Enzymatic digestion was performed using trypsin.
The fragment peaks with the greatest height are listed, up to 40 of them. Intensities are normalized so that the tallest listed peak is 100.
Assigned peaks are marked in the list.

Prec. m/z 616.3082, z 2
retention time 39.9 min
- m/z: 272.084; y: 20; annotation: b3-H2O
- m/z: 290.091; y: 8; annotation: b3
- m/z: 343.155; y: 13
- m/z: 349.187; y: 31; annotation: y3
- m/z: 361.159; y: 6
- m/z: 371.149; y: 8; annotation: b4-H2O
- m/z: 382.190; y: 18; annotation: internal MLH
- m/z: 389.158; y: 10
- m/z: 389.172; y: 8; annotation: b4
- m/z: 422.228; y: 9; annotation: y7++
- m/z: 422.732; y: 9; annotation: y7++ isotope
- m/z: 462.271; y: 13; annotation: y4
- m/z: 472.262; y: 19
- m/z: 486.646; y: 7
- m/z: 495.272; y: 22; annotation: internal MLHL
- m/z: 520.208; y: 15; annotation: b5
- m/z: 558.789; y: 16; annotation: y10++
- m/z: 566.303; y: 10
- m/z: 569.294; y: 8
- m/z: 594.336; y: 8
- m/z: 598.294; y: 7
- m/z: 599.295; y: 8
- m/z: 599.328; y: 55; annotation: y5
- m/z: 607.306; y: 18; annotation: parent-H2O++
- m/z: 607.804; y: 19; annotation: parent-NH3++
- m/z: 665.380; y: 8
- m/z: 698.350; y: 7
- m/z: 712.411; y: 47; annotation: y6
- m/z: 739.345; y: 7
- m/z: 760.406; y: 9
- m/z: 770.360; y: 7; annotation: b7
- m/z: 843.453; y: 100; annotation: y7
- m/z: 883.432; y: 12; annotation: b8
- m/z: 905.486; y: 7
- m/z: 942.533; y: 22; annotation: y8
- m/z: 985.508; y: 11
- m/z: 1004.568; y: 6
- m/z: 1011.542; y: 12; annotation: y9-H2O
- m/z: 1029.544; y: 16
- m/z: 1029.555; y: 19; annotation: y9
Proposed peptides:
- DSSVMLHLAMK 99%
Modified residues: none | Bonds covered: 8 of 10 | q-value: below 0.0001 | Precursor neutral mass: 1230.602 Da